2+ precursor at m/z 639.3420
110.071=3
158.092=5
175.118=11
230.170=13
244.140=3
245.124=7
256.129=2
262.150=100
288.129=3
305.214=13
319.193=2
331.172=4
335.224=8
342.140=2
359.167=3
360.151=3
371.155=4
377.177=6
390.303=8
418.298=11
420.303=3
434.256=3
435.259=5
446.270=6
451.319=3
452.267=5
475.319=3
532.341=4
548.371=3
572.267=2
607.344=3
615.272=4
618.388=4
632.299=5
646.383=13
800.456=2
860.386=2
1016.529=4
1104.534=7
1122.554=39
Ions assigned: 175.118 (y1+), 262.150 (y2+), 377.177 (y3+), 632.299 (y6+), 860.386 (y9+), 418.298 (b1+), 475.319 (b2+), 532.341 (b3+), 646.383 (b4+), 800.456 (b6+), 1016.529 (b8+), 158.092 (y1-NH3+), 244.140 (y2-H2O+), 245.124 (y2-NH3+), 359.167 (y3-H2O+), 360.151 (y3-NH3+), 615.272 (y6-NH3+), 390.303 (a1+), 618.388 (a4+), 256.129 (int(PGT)), 371.155 (int(PGTN[Deamidated])), 305.214 (whole tag)
Peptide candidates:
1. [TMTpro]-LGGNPGTN[Deamidated]SR, 99%
Mods: a TMTpro tag on the N-terminus and deamidation on N8
Monoisotopic mass: 1276.6696 Da
Precursor mass error: -0.1 ppm
Bonds covered: 8 of 9
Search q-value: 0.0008
Precursor neutral mass: 1276.669 Da

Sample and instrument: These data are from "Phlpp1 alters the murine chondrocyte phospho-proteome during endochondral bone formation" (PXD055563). Sample origin: Mus musculus. Sample details: material: chondrocytes; extract: total protein (unenriched); fraction: 12. Digestion was done with trypsin. Analysis was carried out on Orbitrap Fusion Lumos.